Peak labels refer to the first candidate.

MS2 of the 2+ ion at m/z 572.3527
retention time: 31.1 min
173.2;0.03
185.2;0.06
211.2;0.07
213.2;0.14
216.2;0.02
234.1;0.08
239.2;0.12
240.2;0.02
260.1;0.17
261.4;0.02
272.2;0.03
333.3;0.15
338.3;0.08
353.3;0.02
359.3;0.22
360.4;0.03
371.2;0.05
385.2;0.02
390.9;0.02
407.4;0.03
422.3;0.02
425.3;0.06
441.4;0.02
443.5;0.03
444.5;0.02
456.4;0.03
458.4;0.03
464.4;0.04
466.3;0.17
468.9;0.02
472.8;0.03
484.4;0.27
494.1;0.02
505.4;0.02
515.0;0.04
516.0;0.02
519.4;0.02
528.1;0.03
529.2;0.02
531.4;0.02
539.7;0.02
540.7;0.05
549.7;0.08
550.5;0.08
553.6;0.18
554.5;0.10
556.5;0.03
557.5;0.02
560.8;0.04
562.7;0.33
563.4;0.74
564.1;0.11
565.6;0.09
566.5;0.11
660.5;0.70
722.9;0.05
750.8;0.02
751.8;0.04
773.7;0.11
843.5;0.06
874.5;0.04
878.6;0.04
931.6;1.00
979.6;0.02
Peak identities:
- y6+, 660.5
- y7+, 773.7
- y9+, 931.6
- b2+, 213.2
- b5+, 484.4
- b4-H2O+, 353.3
- b9-H2O+, 878.6
- b10-H2O+, 979.6
- a2+, 185.2
- a5+, 456.4
- b5-H2O+ or y9++, 466.3
Top hit: IVGTIPTTITK
Confidence: 0.99
Modified residues: none
Formula: C52H94N12O16
Theoretical neutral mass: 1142.6911 Da
Error: -0.2 ppm
Intensity explained: 40%
Neutral mass: 1142.691 Da
Termini: one end was not made by the enzyme
Order not fixed by the main ion series: I1-V2, G3-T4, P6-K11

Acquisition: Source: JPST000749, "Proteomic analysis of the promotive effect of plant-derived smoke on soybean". Conditions of this sample: organism: Glycine max (soybean). Proteolysis: trypsin. The instrument in this experiment was LTQ Orbitrap. Fragment m/z values are accurate only to about 0.5.